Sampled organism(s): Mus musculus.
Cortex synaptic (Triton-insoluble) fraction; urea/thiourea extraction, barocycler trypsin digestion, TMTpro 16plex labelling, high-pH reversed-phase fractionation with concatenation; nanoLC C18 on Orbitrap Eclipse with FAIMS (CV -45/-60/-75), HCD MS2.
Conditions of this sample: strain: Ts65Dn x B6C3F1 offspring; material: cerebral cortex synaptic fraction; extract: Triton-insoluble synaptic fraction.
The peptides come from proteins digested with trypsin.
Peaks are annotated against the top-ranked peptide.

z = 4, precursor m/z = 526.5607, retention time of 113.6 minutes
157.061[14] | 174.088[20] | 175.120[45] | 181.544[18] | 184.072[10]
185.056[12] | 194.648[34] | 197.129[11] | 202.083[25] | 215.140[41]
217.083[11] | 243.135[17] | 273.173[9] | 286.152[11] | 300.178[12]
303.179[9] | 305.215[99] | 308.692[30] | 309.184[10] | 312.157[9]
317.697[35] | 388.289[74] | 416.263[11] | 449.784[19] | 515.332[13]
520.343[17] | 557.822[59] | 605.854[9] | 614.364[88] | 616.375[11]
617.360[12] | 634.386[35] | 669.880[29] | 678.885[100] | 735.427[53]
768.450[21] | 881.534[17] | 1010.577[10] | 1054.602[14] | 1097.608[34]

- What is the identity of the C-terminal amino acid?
  R, that is, arginine.

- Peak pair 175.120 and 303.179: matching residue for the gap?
  The distance between the peaks is 128.059, which fits the residue mass of glutamine (Q), 128.059.

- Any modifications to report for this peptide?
  Yes. The peptide carries the following: a TMTpro tag on K3.

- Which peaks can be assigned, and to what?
  175.120 y1 +R
303.179 y2 +Q
416.263 y3 +I
515.332 y4 +V
449.784 y7^2 +LNR
557.822 y9^2 +SE
614.364 y10^2 +I
678.885 y11^2 +E
735.427 y12^2 +I
202.083 b2 +NS
634.386 b3 +K(+304.21)
317.697 b3^2
286.152 y2-NH3
768.450 y6-NH3
881.534 y7-NH3
1010.577 y8-NH3
1097.608 y9-NH3
605.854 y10-NH3^2
669.880 y11-H2O^2
184.072 b2-H2O
185.056 b2-NH3
616.375 b3-H2O
617.360 b3-NH3
308.692 b3-H2O^2
309.184 b3-NH3^2
174.088 a2
215.140 internal-IE-CO
217.083 internal-SE
243.135 internal-IE
520.343 internal-SK(+304.21)
305.215 cleaved tag

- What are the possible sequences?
  NSK(+304.21)IEISELNRVIQR - 0.99

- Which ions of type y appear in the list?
  y1, y2, y3, y4, y7, y9, y10, y11 and y12.

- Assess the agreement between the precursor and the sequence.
  We calculate m/z 526.5606, so the error is +0.2 ppm.